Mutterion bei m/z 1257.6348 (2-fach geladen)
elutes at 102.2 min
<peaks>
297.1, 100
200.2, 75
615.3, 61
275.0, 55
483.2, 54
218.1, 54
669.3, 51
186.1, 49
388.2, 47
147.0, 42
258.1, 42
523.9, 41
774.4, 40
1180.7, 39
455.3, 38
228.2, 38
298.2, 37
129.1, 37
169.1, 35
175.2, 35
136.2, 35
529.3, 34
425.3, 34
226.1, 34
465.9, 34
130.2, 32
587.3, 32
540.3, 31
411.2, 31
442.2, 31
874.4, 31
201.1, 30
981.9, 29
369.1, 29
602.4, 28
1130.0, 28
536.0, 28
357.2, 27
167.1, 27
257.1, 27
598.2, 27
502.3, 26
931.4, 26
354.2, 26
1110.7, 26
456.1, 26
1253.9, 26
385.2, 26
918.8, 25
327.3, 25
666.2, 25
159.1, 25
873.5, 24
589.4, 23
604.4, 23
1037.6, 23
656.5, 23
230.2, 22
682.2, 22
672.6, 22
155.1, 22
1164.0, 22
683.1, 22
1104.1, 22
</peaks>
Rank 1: AGQPAQPEDLIDVAHVVTAYYTR
P(correct): 90%
Calculated mass: 2513.2551 Da
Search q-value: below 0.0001
Source protein: Phosphoglucomutase, alpha-D-glucose phosphate-specific (pgm, A0QUA6)
Position in protein: 7-29
Organism: Mycolicibacterium smegmatis
Peak annotations:
  175.2 y1
  602.4 y4
  774.4 y6
  873.5 y7
  1180.7 y10
  1130.0 y20++
  129.1 b2
  257.1 b3
  354.2 b4
  425.3 b5
  136.2 imm Y

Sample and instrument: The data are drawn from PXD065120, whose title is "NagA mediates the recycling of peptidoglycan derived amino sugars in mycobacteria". Sample: Mycolicibacterium smegmatis. Sample conditions: material: whole cells; medium: Middlebrook 7H9; time: mid-exponential phase (OD600 0.8); genotype: nagA deletion mutant. Proteins were subjected to digestion with trypsin. Data were collected on Orbitrap Fusion. Fragment masses are of low resolution, good to about 0.5 m/z.